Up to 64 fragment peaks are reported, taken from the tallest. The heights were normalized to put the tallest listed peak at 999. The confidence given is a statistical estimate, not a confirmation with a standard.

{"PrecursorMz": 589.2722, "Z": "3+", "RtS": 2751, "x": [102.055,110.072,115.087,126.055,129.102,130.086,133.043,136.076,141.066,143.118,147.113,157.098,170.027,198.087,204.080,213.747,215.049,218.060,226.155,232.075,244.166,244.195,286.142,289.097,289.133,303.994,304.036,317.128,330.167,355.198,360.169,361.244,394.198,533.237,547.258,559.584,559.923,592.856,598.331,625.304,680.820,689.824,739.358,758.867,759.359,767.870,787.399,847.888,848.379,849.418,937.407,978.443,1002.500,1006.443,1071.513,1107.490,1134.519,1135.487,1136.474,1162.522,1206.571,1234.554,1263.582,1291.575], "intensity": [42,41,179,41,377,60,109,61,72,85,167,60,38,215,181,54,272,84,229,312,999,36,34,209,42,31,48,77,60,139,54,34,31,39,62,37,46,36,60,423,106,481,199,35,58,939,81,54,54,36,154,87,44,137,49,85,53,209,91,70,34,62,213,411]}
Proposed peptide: AC[Carbamidomethyl]GVEGVRPGSYC[Carbamidomethyl]EPK
Conf.: confident
Backbone bonds with an ion: 10 of 15 | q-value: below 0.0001 | Neutral mass: 1764.795 Da
Matched peaks: {"immonium E": 102.055, "y1-H2O": 129.102, "y1-NH3": 130.086, "immonium C(cam)": 133.043, "immonium Y": 136.076, "y1": 147.113, "internal-GV": 157.098, "a2": 204.080, "internal-C[Carbamidomethyl]G": 218.060, "y2-H2O": 226.155, "b2": 232.075, "y2": 244.166, "internal-GVE": 286.142, "b3": 289.097, "internal-C[Carbamidomethyl]GV": 317.128, "y3-H2O": 355.198, "y4": 533.237, "y9++": 547.258, "y11++": 625.304, "y12-H2O++": 680.820, "y12++": 689.824, "y13++": 739.358, "y14-H2O++": 758.867, "y14-NH3++": 759.359, "y14++": 767.870, "y15++": 847.888, "y8": 937.407}

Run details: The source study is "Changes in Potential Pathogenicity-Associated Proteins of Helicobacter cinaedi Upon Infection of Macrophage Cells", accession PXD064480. Organism(s): Helicobacter cinaedi CCUG 18818 = ATCC BAA-847. Bacterial cells lysed in SDS/urea, reduced with DTT, alkylated with iodoacetamide, trypsin digested, StageTip desalted; nanoLC on 50 cm C18 column, Q Exactive HF-X DDA top-15 HCD; Mascot and X! Tandem search. enzyme=trypsin.